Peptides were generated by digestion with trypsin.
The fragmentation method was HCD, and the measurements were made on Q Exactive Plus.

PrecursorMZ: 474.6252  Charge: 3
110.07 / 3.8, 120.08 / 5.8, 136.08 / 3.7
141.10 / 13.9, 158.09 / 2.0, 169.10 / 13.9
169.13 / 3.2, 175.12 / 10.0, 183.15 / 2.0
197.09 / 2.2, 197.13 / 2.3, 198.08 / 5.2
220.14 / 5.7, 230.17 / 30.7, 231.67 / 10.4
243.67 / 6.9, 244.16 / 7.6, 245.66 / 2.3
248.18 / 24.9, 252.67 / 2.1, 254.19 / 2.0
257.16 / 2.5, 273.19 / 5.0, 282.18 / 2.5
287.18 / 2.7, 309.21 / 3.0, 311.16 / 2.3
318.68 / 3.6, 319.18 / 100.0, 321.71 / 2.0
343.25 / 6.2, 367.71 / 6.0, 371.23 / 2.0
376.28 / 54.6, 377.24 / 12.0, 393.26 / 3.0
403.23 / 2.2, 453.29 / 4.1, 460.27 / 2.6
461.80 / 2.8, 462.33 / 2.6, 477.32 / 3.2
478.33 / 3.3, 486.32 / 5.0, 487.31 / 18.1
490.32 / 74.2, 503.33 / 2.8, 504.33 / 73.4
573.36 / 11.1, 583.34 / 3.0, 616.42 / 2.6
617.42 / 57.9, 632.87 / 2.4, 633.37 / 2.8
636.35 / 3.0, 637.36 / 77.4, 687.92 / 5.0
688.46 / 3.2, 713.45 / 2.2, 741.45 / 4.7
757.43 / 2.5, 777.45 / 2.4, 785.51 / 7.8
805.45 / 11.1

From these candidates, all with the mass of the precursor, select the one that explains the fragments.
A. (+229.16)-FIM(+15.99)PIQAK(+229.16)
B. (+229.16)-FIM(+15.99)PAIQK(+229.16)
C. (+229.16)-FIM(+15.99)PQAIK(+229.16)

It's B: (+229.16)-FIM(+15.99)PAIQK(+229.16). Count of matched b and y ions: 7 for A, 12 for B and 7 for C.

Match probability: 99%
Annotated peaks:
376.28 y1 +K(+229.16)
504.33 y2 +Q
252.67 y2 2+
617.42 y3 +I
309.21 y3 2+
688.46 y4 +A
785.51 y5 +P
393.26 y5 2+
377.24 b1 +(+229.16)-F
490.32 b2 +I
637.36 b3 +M(+15.99)
805.45 b5 +PA
486.32 y2-H2O
487.31 y2-NH3
244.16 y2-NH3 2+
573.36 b3-CH4SO
741.45 b5-CH4SO
462.33 a2
777.45 a5
453.29 prec-CH4SO 3+
141.10 int. PA-CO
169.10 int. PA
282.18 int. PAI
120.08 Imm-F
230.17 tag ion